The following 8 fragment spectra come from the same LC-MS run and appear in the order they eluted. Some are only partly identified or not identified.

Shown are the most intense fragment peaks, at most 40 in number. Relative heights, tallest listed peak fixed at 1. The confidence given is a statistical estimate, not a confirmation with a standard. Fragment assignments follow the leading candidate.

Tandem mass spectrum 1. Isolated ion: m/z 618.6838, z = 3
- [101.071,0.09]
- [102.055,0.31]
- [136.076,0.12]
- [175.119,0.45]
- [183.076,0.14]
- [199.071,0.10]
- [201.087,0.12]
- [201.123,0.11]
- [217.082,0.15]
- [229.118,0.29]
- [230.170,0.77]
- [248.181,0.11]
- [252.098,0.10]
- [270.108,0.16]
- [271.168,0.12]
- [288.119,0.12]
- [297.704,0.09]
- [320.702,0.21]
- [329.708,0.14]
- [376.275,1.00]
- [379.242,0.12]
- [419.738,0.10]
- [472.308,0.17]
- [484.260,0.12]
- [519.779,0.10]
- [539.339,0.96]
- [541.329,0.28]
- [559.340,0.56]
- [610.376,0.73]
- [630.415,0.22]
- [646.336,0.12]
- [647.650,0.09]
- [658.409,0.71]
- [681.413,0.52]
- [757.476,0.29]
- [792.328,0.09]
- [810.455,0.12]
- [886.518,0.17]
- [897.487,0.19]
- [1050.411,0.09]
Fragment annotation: 376.275 [y(1)+ +K(+229.16)], 539.339 [y(2)+ +Y], 610.376 [y(3)+ +A], 681.413 [y(4)+ +A], 810.455 [y(5)+ +E], 897.487 [y(6)+ +S], 472.308 [b(2)+ +K(+229.16)N], 559.340 [b(3)+ +S], 658.409 [b(4)+ +V], 329.708 [b(4)++], 757.476 [b(5)+ +V], 379.242 [b(5)++], 886.518 [b(6)+ +E], 541.329 [b(3)-H2O+], 271.168 [b(3)-H2O++], 320.702 [b(4)-H2O++], 630.415 [a(4)+], 183.076 [int. EA-H2O], 199.071 [int. SE-H2O], 201.087 [int. EA], 201.123 [int. VE-CO], 217.082 [int. SE], 229.118 [int. VE], 270.108 [int. EAS-H2O], 288.119 [int. EAS], 102.055 [immonium E], 136.076 [immonium Y], 230.170 [tag ion]
Leading candidate: K(+229.16)NSVVEASEAAYK(+229.16)
Match probability: 98%
Not ruled out: nothing close

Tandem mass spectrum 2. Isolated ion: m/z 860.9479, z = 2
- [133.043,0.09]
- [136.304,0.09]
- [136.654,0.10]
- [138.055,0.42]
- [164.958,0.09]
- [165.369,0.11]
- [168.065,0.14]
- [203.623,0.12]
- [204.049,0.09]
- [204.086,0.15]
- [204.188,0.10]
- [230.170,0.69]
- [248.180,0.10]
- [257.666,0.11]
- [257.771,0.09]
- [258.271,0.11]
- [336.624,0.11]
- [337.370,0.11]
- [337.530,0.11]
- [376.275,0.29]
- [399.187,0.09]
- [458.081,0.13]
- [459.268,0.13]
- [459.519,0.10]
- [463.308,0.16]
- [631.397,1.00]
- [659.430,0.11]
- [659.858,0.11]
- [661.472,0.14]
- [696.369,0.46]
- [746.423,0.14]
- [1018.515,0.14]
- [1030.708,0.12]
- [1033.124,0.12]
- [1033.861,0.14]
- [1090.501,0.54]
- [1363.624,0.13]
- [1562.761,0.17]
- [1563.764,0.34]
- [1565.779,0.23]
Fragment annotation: 376.275 [y(1)+ +K(+229.16)], 463.308 [y(2)+ +S], 631.397 [y(4)+ +PA], 746.423 [y(5)+ +D], 696.369 [y(10)++], 1090.501 [b(9)+], 133.043 [immonium C(cam)], 230.170 [tag ion]
Leading candidate: LTDC(+57.02)VVMRDPASK(+229.16)
Match probability: 80%
Not ruled out: nothing close

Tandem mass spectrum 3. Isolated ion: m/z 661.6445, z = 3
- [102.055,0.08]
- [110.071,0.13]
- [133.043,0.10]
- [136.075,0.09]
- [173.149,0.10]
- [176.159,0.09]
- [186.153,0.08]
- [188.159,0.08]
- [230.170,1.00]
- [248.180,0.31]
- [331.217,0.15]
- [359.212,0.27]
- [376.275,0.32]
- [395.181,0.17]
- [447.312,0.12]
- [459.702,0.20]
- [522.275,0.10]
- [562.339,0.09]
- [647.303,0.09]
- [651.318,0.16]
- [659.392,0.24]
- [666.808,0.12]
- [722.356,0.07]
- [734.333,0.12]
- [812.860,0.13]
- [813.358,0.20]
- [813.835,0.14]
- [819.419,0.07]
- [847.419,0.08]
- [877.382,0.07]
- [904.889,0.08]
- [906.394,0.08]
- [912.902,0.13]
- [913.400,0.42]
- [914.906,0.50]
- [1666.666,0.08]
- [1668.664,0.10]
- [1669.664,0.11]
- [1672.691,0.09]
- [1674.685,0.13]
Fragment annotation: 376.275 [y(1)+ +K(+229.16)], 447.312 [y(2)+ +A], 459.702 [y(5)++ +E(+21.98)C(+57.02)C(+57.02)], 666.808 [y(9)++], 812.860 [y(11)++ +YE], 359.212 [b(1)+ +(+229.16)-E], 522.275 [b(2)+ +Y], 651.318 [b(3)+ +E], 722.356 [b(4)+ +A], 331.217 [a(1)+], 102.055 [immonium E], 133.043 [immonium C(cam)], 136.075 [immonium Y], 230.170 [tag ion], 813.358 [y(11)++ M+1]
Leading candidate: (+229.16)-EYEATLEEC(+57.02)C(+57.02)AK(+229.16) and a sodium ion in place of a proton (+21.982 Da), position not fixed by the fragments
Match probability: 90%
Not ruled out: nothing close

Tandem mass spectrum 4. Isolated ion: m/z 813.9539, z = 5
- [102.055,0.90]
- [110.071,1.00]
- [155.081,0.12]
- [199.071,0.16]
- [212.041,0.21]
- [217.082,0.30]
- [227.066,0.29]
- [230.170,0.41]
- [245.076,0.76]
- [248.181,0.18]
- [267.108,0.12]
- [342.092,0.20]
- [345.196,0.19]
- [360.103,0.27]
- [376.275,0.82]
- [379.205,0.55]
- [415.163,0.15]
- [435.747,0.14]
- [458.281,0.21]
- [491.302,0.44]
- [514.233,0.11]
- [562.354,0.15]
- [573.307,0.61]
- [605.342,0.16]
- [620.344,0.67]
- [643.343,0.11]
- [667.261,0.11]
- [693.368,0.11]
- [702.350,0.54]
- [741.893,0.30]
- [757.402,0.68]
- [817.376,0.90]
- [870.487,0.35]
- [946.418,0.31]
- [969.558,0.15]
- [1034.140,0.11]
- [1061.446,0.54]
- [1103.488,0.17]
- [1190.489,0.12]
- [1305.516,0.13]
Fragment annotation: 376.275 [y(1)+ +K(+229.16)], 491.302 [y(2)+ +D], 620.344 [y(3)+ +E], 757.402 [y(4)+ +H], 379.205 [y(4)++], 870.487 [y(5)+ +L], 435.747 [y(5)++], 969.558 [y(6)+ +V], 693.368 [y(10)++], 741.893 [y(11)++ +P], 345.196 [b(1)+ +(+229.16)-D], 458.281 [b(2)+ +L], 573.307 [b(3)+ +D], 702.350 [b(4)+ +E], 817.376 [b(5)+ +D], 946.418 [b(6)+ +E], 1061.446 [b(7)+ +D], 1190.489 [b(8)+ +E], 1305.516 [b(9)+ +D], 155.081 [int. PG], 217.082 [int. DE-CO], 227.066 [int. DE-H2O], 245.076 [int. DE], 267.108 [int. EH], 342.092 [int. DED-H2O], 360.103 [int. DED], 415.163 [int. PGME], 514.233 [int. PGMEV], 102.055 [immonium E], 110.071 [immonium H], 230.170 [tag ion]
Leading candidate: (+229.16)-DLDEDEDEDEDDVGEHEDDHPGMEVVLHEDK(+229.16) as its M+1 isotope
Match probability: 99%
Not ruled out: nothing close

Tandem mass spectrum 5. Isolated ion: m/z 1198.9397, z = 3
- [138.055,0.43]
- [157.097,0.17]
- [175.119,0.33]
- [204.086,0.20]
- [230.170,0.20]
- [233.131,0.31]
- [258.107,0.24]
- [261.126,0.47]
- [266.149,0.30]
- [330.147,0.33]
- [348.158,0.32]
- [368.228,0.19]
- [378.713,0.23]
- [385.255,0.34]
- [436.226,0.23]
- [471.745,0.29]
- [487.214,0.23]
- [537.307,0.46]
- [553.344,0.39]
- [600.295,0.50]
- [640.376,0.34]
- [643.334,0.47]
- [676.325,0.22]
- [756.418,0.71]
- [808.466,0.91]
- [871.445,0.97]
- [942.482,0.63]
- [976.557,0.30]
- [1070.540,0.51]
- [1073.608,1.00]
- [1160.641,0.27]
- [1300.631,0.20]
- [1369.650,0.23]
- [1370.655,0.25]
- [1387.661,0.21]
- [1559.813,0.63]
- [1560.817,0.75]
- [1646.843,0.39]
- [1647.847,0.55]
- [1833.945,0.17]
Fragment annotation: 175.119 [y(1)+ +R], 385.255 [y(3)+ +PI], 553.344 [y(5)+ +PA], 640.376 [y(6)+ +S], 808.466 [y(8)+ +PA], 976.557 [y(10)+ +PA], 1073.608 [y(11)+ +P], 537.307 [y(11)++], 1160.641 [y(12)+ +S], 1559.813 [y(16)+], 1646.843 [y(17)+ +S], 643.334 [b(4)+], 756.418 [b(5)+ +I], 871.445 [b(6)+ +D], 942.482 [b(7)+ +A], 1070.540 [b(8)+ +Q], 1300.631 [b(10)+ +ET], 1387.661 [b(11)+ +S], 368.228 [y(3)-NH3+], 1369.650 [b(11)-H2O+], 233.131 [int. IM(+15.99)-CO], 258.107 [int. QE], 261.126 [int. IM(+15.99)], 266.149 [int. PPA], 330.147 [int. SIM(+15.99)-H2O], 348.158 [int. SIM(+15.99)], 487.214 [int. PSTNS], 230.170 [tag ion], 1370.655 [b(11)-H2O+ M+1], 1560.817 [y(16)+ M+1], 1647.847 [y(17)+ M+1]
Leading candidate: (+229.16)-ANNNIDAQETSIM(+15.99)ISVSPSTNSPPAPASPAPIR as its M+2 isotope
Match probability: 95%
Not ruled out: (+229.16)-ANNNIDAQETSIM(+15.99)ISVSPSTN(+0.98)SPPAPASPAPIR as its M+1 isotope (prob. 5%)

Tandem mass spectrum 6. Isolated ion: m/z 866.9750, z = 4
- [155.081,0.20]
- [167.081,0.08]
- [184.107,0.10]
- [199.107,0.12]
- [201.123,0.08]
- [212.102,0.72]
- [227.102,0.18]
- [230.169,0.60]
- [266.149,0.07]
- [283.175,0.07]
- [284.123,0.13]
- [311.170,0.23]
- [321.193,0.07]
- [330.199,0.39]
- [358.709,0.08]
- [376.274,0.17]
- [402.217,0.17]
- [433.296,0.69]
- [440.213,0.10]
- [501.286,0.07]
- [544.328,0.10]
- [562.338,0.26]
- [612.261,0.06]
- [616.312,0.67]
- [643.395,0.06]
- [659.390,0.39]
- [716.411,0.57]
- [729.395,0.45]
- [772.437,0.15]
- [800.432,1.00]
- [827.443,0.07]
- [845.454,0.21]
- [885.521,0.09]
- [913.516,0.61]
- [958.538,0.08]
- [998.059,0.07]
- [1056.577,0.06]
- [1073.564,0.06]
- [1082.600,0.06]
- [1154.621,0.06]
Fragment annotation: 376.274 [y(1)+ +K(+229.16)], 433.296 [y(2)+ +G], 562.338 [y(3)+ +E], 659.390 [y(4)+ +P], 330.199 [y(4)++], 716.411 [y(5)+ +G], 358.709 [y(5)++], 845.454 [y(6)+ +E], 958.538 [y(7)+ +I], 1073.564 [y(8)+ +D], 1056.577 [y(16)++], 402.217 [b(2)+ +(+229.16)-GD], 501.286 [b(3)+ +V], 616.312 [b(4)+ +D], 729.395 [b(5)+ +L], 800.432 [b(6)+ +A], 913.516 [b(7)+ +L], 998.059 [b(15)++], 544.328 [y(3)-H2O+], 321.193 [y(4)-H2O++], 827.443 [y(6)-H2O+], 772.437 [a(6)+], 885.521 [a(7)+], 155.081 [int. GP], 184.107 [int. PN-CO], 199.107 [int. PE-CO], 212.102 [int. PN], 227.102 [int. PE], 284.123 [int. GPE], 311.170 [int. PNV], 440.213 [int. PNVE], 612.261 [int. PNVEGD], 643.395 [int. GDLK(+229.16)], 230.169 [tag ion]
Leading candidate: (+229.16)-GDVDLALPNVEGDLK(+229.16)GPEIDIEGPEGK(+229.16) as its M+1 isotope
Match probability: 99%
Not ruled out: nothing close

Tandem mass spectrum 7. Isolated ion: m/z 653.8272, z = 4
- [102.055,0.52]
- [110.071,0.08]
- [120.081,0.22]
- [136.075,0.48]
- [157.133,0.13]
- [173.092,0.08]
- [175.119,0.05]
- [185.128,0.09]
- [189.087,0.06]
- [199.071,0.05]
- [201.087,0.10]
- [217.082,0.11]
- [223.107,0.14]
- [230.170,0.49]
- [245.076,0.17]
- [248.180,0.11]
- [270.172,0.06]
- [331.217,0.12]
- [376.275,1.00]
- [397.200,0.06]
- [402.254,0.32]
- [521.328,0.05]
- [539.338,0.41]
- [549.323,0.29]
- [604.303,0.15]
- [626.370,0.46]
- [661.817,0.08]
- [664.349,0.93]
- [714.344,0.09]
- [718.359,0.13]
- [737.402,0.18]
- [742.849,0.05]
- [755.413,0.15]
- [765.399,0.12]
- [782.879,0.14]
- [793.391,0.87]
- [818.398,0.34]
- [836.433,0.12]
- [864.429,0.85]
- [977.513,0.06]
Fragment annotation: 376.275 [y(1)+ +K(+229.16)], 539.338 [y(2)+ +Y], 270.172 [y(2)++], 626.370 [y(3)+ +S], 755.413 [y(4)+ +E], 604.303 [y(8)++], 661.817 [y(9)++ +D], 718.359 [y(10)++ +L], 782.879 [y(11)++ +E], 818.398 [y(12)++ +A], 331.217 [b(1)+ +(+229.16)-T], 402.254 [b(2)+ +A], 549.323 [b(3)+ +F], 664.349 [b(4)+ +D], 793.391 [b(5)+ +E], 864.429 [b(6)+ +A], 977.513 [b(7)+ +I], 737.402 [y(4)-H2O+], 521.328 [a(3)+], 765.399 [a(5)+], 836.433 [a(6)+], 157.133 [int. AI-CO], 173.092 [int. EA-CO], 185.128 [int. AI], 189.087 [int. DT-CO], 199.071 [int. DT-H2O], 201.087 [int. EA], 217.082 [int. DT], 245.076 [int. DE], 102.055 [immonium E], 120.081 [immonium F], 136.075 [immonium Y], 230.170 [tag ion]
Leading candidate: (+229.16)-TAFDEAIAELDTLSEESYK(+229.16) with a sodium ion in place of a proton (+21.982 Da) (unlocalised)
Match probability: 90%
Not ruled out: nothing close

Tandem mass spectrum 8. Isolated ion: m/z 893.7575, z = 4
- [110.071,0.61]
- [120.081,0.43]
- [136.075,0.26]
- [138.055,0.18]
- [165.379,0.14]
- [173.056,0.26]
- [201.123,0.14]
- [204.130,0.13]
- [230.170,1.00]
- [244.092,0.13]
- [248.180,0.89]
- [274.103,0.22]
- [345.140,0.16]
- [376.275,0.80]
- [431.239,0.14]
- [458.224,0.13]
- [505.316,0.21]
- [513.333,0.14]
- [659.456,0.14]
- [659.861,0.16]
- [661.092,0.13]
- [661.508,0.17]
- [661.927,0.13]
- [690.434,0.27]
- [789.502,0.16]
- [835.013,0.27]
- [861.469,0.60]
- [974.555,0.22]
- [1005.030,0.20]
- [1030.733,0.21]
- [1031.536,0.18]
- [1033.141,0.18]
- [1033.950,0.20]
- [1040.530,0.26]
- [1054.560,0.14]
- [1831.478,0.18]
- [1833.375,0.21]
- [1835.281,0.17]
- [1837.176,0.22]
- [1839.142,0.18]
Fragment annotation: 376.275 [y(1)+ +K(+229.16)], 513.333 [y(2)+ +H], 835.013 [y(10)++], 861.469 [b(7)+], 974.555 [b(8)+ +I], 110.071 [immonium H], 120.081 [immonium F], 230.170 [tag ion]
Leading candidate: (+229.16)-MITSAAGIISLLDEEEPQLK(+229.16)EFALHK(+229.16) as its M+1 isotope
Match probability: 60%
Not ruled out: nothing close

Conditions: In terms of species, the sample is from Mus musculus. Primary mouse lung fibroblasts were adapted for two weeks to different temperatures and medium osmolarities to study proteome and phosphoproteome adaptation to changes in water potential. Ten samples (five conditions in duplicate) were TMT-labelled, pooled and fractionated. Peptides were generated by digestion with trypsin. Spectra were acquired by HCD fragmentation; the instrument was Q Exactive.